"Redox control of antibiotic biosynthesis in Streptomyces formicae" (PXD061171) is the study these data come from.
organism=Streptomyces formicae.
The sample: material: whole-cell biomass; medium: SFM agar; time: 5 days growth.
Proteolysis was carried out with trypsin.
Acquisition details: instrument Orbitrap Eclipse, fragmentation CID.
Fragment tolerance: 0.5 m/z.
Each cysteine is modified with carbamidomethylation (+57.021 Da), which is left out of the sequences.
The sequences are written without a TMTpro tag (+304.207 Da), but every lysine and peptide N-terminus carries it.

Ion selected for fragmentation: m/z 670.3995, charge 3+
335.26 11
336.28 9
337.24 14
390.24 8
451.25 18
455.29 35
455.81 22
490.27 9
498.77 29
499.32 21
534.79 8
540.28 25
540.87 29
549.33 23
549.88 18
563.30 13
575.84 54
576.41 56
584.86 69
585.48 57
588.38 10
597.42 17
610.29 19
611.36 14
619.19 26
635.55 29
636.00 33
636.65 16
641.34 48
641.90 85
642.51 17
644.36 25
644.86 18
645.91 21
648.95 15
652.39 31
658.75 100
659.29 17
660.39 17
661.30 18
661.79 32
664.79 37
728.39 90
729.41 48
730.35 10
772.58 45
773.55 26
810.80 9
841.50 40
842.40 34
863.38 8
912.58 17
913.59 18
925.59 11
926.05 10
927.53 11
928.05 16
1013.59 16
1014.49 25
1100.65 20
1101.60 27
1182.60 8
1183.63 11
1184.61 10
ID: AVIALHSTALGPALGGTR
How sure: 90%
Other possibilities: AVIAIHSTALGPALGGTR (prob. 5%)
I/L variants: identical fragment masses.
Mods: only the fixed ones; Chemical formula: C83[13C]7H154N24[15N]2O25; Intensity explained: 39%; Precursor neutral mass: 2008.177 Da
Labelled peaks, taking the likeliest candidate: 390.24 y4, 728.39 y8, 841.50 y9, 912.58 y10, 1013.59 y11, 1100.65 y12, 619.19 y13^2, 451.25 y14^3, 588.38 b3, 659.29 b4, 772.58 b5, 455.29 b6^2, 549.33 b8^2, 584.86 b9^2, 810.80 b14^2, 575.84 b9-H2O^2, 641.34 b10^2 or b4-H2O, 664.79 prec-H2O^3, 729.41 y8+i, 773.55 b5+i